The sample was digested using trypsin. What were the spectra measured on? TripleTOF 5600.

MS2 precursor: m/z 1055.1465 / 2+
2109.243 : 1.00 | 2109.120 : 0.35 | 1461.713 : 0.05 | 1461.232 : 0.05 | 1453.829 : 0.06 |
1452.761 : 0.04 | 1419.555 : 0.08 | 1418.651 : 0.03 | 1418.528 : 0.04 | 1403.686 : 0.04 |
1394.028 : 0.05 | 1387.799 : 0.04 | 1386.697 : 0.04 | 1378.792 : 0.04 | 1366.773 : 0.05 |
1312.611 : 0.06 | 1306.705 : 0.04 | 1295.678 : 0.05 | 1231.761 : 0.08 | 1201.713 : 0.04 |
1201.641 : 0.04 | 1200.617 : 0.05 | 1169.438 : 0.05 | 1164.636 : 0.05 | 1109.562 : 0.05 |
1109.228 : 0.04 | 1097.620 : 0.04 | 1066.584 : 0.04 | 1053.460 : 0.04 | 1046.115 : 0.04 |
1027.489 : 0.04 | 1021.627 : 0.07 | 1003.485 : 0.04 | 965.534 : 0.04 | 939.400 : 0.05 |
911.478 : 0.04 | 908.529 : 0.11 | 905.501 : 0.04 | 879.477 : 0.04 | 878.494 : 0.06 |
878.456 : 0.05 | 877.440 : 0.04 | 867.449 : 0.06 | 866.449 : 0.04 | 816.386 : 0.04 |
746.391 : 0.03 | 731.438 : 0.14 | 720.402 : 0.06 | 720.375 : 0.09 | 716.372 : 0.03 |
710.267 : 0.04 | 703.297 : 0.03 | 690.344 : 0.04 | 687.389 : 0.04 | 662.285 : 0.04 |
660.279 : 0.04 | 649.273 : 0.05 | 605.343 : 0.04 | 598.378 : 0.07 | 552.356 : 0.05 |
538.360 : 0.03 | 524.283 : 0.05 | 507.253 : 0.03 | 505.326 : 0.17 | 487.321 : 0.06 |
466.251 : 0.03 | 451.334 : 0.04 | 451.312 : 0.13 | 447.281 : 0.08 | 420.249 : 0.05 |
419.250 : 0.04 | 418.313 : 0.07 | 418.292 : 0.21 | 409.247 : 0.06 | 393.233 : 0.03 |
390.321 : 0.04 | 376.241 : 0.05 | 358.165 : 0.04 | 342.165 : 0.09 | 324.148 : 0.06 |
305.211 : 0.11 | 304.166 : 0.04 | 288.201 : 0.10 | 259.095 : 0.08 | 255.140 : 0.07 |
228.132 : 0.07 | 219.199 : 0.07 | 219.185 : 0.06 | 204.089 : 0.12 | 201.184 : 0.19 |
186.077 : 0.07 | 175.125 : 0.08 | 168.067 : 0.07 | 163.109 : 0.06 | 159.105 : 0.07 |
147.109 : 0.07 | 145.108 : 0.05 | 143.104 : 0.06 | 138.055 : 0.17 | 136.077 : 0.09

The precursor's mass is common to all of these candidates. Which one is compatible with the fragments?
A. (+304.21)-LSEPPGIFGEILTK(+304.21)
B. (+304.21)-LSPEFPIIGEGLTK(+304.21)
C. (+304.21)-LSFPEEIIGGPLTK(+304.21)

Candidate B.

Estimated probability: 99%
Ions assigned:
305.21,whole tag
418.29,b1
451.31,y1
487.32,b2-H2O
505.33,b2
552.36,y2
731.44,b4
878.49,b5
908.53,y6
1021.63,y7
1046.12,p-H2O 2+
1201.71,b8
1231.76,y9
1387.80,b10
2109.24,p